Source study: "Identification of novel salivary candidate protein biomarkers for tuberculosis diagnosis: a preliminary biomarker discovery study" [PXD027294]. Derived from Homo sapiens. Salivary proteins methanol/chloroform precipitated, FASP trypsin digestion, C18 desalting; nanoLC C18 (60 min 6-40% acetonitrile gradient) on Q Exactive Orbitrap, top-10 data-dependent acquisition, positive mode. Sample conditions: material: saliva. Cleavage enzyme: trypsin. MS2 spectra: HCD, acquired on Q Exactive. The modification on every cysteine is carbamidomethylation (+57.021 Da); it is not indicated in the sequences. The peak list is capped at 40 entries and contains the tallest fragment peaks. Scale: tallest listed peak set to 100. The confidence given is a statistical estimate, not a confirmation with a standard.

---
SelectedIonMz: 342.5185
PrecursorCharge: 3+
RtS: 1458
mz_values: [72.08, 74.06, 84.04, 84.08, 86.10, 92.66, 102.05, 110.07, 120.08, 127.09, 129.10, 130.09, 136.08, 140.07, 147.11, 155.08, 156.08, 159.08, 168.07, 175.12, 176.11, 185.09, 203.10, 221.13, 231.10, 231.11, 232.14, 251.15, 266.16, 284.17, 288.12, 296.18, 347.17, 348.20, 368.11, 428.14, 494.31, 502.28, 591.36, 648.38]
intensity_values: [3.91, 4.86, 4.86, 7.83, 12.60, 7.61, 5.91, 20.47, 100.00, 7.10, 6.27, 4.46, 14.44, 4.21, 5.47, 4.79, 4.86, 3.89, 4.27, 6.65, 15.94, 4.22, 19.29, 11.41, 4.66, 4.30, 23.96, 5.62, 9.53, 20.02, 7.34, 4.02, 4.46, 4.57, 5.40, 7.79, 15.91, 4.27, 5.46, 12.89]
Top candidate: FTEGPPLHK - confident
Calculated mass: 1024.5342 Da; Error: -0.5 ppm; Intensity explained: 73%; Bonds covered: 5 of 8; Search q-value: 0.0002; Protein match: Matrix metalloproteinase-9 (MMP9, P14780); Residues: 425-433; Order not fixed by the main ion series: F1-E3, P6-L7
Fragment annotation: 147.11 is y1 +K | 74.06 is y1++ | 284.17 is y2 +H | 494.31 is y4 +PL | 591.36 is y5 +P | 296.18 is y5++ | 648.38 is y6 +G | 129.10 is y1-H2O | 130.09 is y1-NH3 | 266.16 is y2-H2O | 231.11 is b2-H2O | 221.13 is a2 | 127.09 is internal GP-CO | 155.08 is internal GP | 203.10 is internal TE-CO | 231.10 is internal TE | 251.15 is internal LH | 288.12 is internal TEG | 348.20 is internal PLH | 84.04 is immonium E-H2O | 84.08 is immonium K-NH3 | 86.10 is immonium L/I | 102.05 is immonium E | 110.07 is immonium H | 120.08 is immonium F